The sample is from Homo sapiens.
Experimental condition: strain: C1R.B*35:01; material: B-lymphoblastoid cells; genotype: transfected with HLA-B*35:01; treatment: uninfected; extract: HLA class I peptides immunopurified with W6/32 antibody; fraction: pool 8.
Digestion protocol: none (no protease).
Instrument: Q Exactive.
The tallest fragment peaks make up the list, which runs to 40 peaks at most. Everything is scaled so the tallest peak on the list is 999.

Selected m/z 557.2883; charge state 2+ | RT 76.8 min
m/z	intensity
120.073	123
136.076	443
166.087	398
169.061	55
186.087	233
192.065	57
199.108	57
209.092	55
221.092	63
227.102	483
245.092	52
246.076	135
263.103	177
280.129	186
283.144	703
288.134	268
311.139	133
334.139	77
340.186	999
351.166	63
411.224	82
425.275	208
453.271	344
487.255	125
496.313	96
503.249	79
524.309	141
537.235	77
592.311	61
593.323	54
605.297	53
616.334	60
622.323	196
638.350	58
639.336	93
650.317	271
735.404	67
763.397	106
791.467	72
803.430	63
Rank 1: YFPELIANF
P(correct): 99%
Modifications: none | Formula: C56H76N10O14 | Calculated monoisotopic mass: 1112.5542 Da | Precursor mass error: +7.0 ppm | Share of listed intensity explained: 66% | Bonds covered: 6 of 8 | Protein's organism: Homo sapiens | Precursor neutral mass: 1112.562 Da | Order not fixed by the main ion series: Y1-F2, P3-E4
Peak labels:
m/z 136.076: immonium Y
m/z 166.087: y1
m/z 263.103: y2-17
m/z 280.129: y2
m/z 283.144: a2
m/z 311.139: b2
m/z 334.139: y3-17
m/z 340.186: int. PEL
m/z 351.166: y3
m/z 453.271: int. PELI
m/z 487.255: int. FPEL
m/z 524.309: int. PELIA
m/z 537.235: b4
m/z 622.323: a5
m/z 638.350: int. PELIAN
m/z 650.317: b5
m/z 735.404: a6
m/z 763.397: b6
m/z 803.430: y7